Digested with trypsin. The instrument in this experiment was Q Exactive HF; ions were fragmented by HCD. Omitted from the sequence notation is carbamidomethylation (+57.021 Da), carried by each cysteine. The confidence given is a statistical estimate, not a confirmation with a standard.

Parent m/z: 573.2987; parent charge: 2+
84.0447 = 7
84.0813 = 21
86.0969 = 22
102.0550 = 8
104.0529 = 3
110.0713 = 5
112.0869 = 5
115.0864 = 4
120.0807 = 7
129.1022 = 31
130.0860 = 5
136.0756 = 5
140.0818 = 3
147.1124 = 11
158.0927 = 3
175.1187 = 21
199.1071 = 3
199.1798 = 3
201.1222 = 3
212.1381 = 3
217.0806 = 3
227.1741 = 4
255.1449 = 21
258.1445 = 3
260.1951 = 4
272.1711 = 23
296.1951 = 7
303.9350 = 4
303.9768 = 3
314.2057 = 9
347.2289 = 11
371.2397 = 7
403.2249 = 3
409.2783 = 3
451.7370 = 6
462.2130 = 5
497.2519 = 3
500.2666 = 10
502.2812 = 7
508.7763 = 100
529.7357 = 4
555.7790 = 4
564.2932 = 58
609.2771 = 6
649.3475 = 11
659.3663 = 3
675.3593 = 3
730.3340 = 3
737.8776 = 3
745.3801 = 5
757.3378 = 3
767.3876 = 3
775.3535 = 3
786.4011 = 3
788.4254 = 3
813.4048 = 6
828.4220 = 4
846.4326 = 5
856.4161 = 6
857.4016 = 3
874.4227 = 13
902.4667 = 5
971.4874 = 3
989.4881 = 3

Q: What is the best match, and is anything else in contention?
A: EPNRFMVPR (prob. 99%)

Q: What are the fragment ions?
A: Imm-E-H2O (84.0447) | a1 (102.0550) | Imm-M (104.0529) | Imm-R-NH3 (112.0869) | Imm-F (120.0807) | y1-NH3 (158.0927) | y1 (175.1187) | a2 (199.1071) | y2-NH3 (255.1449) | y2 (272.1711) | y3 (371.2397) | y6++ (403.2249) | y7-NH3++ (451.7370) | y8-NH3++ (500.2666) | y4 (502.2812) | y8++ (508.7763) | precursor-H2O++ (564.2932) | y5 (649.3475) | internal PNRFMV (745.3801) | b6-H2O (757.3378) | b6 (775.3535) | y6-NH3 (788.4254) | a7 (846.4326) | b7-H2O (856.4161) | b7-NH3 (857.4016) | b7 (874.4227) | y7-NH3 (902.4667)

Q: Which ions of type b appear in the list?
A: b6 and b7.

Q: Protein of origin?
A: Glycogen phosphorylase, muscle form (Pygm, Q9WUB3), residues 594 to 602.